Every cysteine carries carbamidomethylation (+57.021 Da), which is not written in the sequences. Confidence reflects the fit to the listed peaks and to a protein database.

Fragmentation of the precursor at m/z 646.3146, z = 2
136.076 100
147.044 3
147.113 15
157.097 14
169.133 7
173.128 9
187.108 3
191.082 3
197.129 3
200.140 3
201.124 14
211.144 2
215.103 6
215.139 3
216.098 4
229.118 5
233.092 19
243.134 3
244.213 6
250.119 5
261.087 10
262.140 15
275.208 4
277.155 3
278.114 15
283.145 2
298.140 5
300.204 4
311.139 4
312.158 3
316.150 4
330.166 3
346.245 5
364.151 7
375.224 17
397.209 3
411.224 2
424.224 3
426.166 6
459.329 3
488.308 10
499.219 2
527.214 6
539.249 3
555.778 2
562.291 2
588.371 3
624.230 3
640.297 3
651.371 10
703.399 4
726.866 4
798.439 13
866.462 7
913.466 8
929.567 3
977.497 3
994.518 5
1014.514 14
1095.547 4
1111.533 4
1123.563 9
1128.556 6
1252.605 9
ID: YNTDFYILDK (99%)
Modifications: none | Elemental formula: C61H86N12O19 | Matched intensity: 63% | Cleavages seen: 9 of 9 | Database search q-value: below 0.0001 | From protein: aspartate--tRNA ligase (EHI_175050, C4LZN0) | Taxon: Entamoeba histolytica | Order taken from the database: none
Peak assignments: immonium Y = 136.076 | y1 = 147.113 | LD-CO internal = 201.124 | NT internal = 216.098 | LD internal = 229.118 | a2 = 250.119 | b2-NH3 = 261.087 | y2 = 262.140 | YI internal = 277.155 | b2 = 278.114 | FY-CO internal = 283.145 | FY internal = 311.139 | TDF internal = 364.151 | y3 = 375.224 | FYI internal = 424.224 | DFY internal = 426.166 | y4 = 488.308 | TDFY internal = 527.214 | DFYI internal = 539.249 | y9-H2O^2 = 555.778 | b5-NH3 = 624.230 | y5 = 651.371 | y6 = 798.439 | y7 = 913.466 | y8 = 1014.514 | y9-NH3 = 1111.533 | y9 = 1128.556
Another precursor seems to contribute: GVVDLSLEEQYDEIAKK (3+, m/z 646.00): b2 = 157.097 | y2 = 275.208 | y3 = 346.245 | y4 = 459.329 | y5 = 588.371 | y6 = 703.399 | y7 = 866.462 | y8 = 994.518 | y9 = 1123.563 | y10 = 1252.605

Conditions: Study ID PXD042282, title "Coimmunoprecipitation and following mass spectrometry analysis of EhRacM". The material is from Entamoeba histolytica HM-1:IMSS. Sample details: strain: HM-1:IMSS; material: trophozoites; genotype: HA-EhRacM overexpression; treatment: DSP crosslinking; medium: BIS medium; extract: anti-HA co-immunoprecipitation eluate. Protein digestion was performed with trypsin. The experiment used Orbitrap Fusion Lumos as its mass spectrometer.